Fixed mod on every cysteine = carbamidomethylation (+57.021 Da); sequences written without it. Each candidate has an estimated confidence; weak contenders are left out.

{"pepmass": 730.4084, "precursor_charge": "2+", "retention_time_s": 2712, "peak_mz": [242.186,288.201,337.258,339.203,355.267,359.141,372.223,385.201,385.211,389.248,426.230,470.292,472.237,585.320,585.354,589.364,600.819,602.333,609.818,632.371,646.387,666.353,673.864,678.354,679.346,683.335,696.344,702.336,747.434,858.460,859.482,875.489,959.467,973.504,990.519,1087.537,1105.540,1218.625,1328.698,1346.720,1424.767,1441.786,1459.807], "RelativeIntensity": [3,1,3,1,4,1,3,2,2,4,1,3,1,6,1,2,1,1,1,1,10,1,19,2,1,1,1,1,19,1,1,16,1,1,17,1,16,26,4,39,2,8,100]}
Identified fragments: prec+ (1459.81), y12+ (1346.72), y11+ (1218.63), y7+ (747.43), y12++ (673.86), y9+ (990.52), y8+ (875.49), y10+ (1105.54), y6+ (646.39), b5+ (585.32), y3+ (389.25), b3+ (355.27), y12-H2O+ (1328.70), b3-H2O+ (337.26), b4+ (470.29), b2+ (242.19), y3-NH3+ (372.22), y5+ (589.36), y2+ (288.20), y8-NH3+ (858.46), internal KLDD (472.24), y11++ (609.82), y10-H2O+ (1087.54)
Putative IDs:
- LKLDDQTGSLTIR (prob. 0.99)
Modifications: none | Formula: C62H110N18O22 | Theoretical neutral mass: 1458.8042 Da | Precursor mass error: -1.3 ppm | Bonds covered: 10 of 12 | Order not shown by the fragments: S9-L10, I12-R13

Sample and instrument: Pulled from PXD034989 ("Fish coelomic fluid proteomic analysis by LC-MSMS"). The proteins had been digested by trypsin. MS instrument: timsTOF Pro.